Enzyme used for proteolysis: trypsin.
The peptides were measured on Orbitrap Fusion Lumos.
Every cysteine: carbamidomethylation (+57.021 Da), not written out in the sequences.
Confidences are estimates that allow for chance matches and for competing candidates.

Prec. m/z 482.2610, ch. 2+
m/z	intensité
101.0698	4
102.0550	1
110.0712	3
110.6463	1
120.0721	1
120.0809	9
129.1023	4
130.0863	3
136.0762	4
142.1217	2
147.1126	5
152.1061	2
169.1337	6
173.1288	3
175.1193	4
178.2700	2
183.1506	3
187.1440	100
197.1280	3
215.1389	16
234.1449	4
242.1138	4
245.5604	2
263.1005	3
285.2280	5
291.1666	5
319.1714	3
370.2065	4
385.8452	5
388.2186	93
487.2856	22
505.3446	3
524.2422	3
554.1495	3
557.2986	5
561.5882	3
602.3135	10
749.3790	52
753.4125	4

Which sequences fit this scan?
1. TLFDVPGSK: 99%

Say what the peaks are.
120.0809	immonium F
129.1023	y1-H2O
130.0863	y1-NH3
147.1126	y1
187.1440	a2
197.1280	b2-H2O
215.1389	b2
234.1449	y2
242.1138	int(PGS)
263.1005	int(FD)
291.1666	y3
370.2065	y4-H2O
388.2186	y4
487.2856	y5
602.3135	y6
749.3790	y7

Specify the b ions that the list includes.
b2.

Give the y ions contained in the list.
y1, y2, y3, y4, y5, y6 and y7.